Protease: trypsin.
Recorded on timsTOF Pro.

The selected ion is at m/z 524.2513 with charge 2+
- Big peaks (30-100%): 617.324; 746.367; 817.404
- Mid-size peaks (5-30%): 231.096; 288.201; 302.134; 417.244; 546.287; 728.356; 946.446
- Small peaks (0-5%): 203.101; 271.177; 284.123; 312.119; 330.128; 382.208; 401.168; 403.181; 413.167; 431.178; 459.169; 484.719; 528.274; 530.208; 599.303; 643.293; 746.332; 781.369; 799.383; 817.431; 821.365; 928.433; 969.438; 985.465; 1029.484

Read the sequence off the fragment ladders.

The precursor ion (m/z 524.2513, charge 2+) has a neutral mass of 1046.488 Da.

Series: y; read from: C-terminus; start: water plus a proton (19.018):
y2 288.201: +269.183 = a gap (could be L/I + R, in either order)
y3 417.244: +129.043 = E
y4 546.287: +129.043 = E
y5 617.324: +71.037 = A
y6 746.367: +129.043 = E
y7 817.404: +71.037 = A
y8 946.446: +129.042 = E
How far from the last y ion to MH+? 101.05 = T

Stepping through the b ions from the N-terminus, beginning from a proton (1.007):
b2 231.096: +230.089 = a gap (could be E + T, in either order)
b3 302.134: +71.038 = A
b4 431.178: +129.044 = E

These steps get as far as TEAEAEE{269.183}, leaving the gaps open.

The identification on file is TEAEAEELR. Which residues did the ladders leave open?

269.183: LR, 269.185 by calculation
Total: 1046.488 Da calculated, 1046.488 Da from the precursor.

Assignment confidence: 99%
Peak assignments: [(288.201, "y2"), (417.244, "y3"), (546.287, "y4"), (617.324, "y5"), (746.367, "y6"), (817.404, "y7"), (946.446, "y8"), (231.096, "b2"), (302.134, "b3"), (431.178, "b4"), (271.177, "y2-17"), (528.274, "y4-18"), (728.356, "y6-18"), (928.433, "y8-18"), (284.123, "b3-18"), (413.167, "b4-18"), (203.101, "a2"), (403.181, "a4"), (312.119, "int EAE-18"), (330.128, "int EAE"), (401.168, "int EAEA"), (459.169, "int EAEE")]